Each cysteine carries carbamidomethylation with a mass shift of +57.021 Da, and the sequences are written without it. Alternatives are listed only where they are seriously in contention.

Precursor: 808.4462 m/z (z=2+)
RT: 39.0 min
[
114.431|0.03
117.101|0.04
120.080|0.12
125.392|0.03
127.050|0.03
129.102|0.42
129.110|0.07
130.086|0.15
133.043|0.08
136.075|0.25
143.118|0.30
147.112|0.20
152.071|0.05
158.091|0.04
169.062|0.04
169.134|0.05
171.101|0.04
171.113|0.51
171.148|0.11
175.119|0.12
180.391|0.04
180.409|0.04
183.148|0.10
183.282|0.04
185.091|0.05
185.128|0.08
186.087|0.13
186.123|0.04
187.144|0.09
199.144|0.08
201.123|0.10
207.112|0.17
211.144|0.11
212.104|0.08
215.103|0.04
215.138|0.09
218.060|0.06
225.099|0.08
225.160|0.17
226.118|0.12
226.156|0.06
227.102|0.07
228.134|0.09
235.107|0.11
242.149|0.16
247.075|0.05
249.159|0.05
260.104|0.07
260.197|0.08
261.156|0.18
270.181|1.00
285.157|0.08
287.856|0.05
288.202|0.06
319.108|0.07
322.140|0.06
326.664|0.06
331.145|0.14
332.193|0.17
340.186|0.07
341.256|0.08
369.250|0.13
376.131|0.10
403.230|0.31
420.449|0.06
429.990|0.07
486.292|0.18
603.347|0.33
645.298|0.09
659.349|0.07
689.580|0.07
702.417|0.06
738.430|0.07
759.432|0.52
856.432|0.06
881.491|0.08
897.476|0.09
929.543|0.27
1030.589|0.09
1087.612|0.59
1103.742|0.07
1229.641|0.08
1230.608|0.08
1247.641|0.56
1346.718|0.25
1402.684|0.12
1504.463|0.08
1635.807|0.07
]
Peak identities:
- y1 +K, 147.11
- y2 +N, 261.16
- y3 +A, 332.19
- y4 +A, 403.23
- y6 +SI, 603.35
- y7 +V, 702.42
- y8 +G, 759.43
- y10 +GI, 929.54
- y11 +T, 1030.59
- y12 +G, 1087.61
- y13 +C, 1247.64
- y14 +V, 1346.72
- b2 +GI, 171.11
- b3 +V, 270.18
- b4 +V, 369.25
- y1-H2O, 129.10
- y1-NH3, 130.09
- y13-H2O, 1229.64
- y13-NH3, 1230.61
- a2, 143.12
- a4, 341.26
- internal AN-CO, 158.09
- internal VV-CO, 171.15
- internal IA, 185.13
- internal AN, 186.09
- internal VV, 199.14
- internal SI, 201.12
- internal CG, 218.06
- internal GIG, 228.13
- internal VC, 260.10
- internal CGT, 319.11
- internal CGTG, 376.13
- C(cam) immonium, 133.04
Candidate sequences:
1. GIVVCGTGIGVSIAANK, 0.99
Precursor error: +0.9 ppm | Intensity explained: 62% | Bond coverage: 13 of 16 | Protein: Sugar-phosphate isomerase, RpiB/LacA/LacB family (HMP0721_1692, E6MHY7) | Residues: 58-74 | Measured neutral mass: 1614.878 Da | Residues whose order the peaks leave open: G1-I2, G8-I9, S12-I13

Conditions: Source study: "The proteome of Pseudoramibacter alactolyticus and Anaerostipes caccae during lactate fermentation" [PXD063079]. Species in the dataset: Anaerostipes caccae and Pseudoramibacter alactolyticus. Sample details: material: cells; time: mid-exponential phase. enzyme=trypsin. Fragmentation was carried out by HCD, with Q Exactive as the instrument.